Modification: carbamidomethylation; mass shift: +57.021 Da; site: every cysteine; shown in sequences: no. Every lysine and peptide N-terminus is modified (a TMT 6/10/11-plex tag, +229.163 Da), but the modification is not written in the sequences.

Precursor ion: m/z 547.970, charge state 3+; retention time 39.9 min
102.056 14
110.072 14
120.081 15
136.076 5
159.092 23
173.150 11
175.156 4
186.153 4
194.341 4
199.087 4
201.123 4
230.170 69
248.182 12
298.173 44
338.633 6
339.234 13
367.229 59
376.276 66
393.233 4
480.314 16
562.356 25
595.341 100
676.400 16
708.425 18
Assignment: HLDLEENWK [confident]
Formula: C69[13C]8H118N16[15N]2O21
Calculated mass: 1640.8928 Da
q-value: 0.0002
Measured neutral mass: 1640.888 Da
Fragment ions:
m/z 102.056: imm(E)
m/z 110.072: imm(H)
m/z 159.092: imm(W)
m/z 230.170: intact tag
m/z 298.173: b3++
m/z 339.234: a1
m/z 367.229: b1
m/z 376.276: y1
m/z 480.314: b2
m/z 562.356: y2
m/z 595.341: b3
m/z 676.400: y3
m/z 708.425: b4

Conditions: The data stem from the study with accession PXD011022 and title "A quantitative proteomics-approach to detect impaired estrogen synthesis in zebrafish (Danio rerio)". The biological material was derived from Danio rerio. Sample conditions: material: liver; time: 21 days exposure. Cleaved with trypsin. Analysis was carried out on Q Exactive.